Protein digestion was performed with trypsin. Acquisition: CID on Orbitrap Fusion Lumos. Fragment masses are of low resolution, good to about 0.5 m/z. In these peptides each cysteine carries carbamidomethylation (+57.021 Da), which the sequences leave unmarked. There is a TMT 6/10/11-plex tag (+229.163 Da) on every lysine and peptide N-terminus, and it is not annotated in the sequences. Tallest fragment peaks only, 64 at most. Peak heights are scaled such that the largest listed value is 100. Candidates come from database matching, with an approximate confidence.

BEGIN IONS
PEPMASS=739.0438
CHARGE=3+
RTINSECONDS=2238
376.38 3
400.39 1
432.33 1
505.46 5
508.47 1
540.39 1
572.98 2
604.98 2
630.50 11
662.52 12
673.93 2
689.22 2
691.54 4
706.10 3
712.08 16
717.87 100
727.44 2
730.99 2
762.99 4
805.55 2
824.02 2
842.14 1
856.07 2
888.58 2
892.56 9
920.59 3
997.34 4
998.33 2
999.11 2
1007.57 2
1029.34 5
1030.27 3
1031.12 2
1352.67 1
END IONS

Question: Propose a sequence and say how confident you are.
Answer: KM[Oxidation]ESEEDSNWEK
ID confidence: 0.99
Other candidates: none

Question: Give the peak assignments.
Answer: 376.38 is y1; 505.46 is y2; 691.54 is y3; 805.55 is y4; 892.56 is y5; 1007.57 is y6; 1352.67 is y9; 604.98 is b6(2+); 662.52 is b7(2+); 706.10 is b8(2+); 762.99 is b9(2+); 856.07 is b10(2+); 920.59 is b11(2+)

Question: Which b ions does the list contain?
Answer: b6, b7, b8, b9, b10 and b11.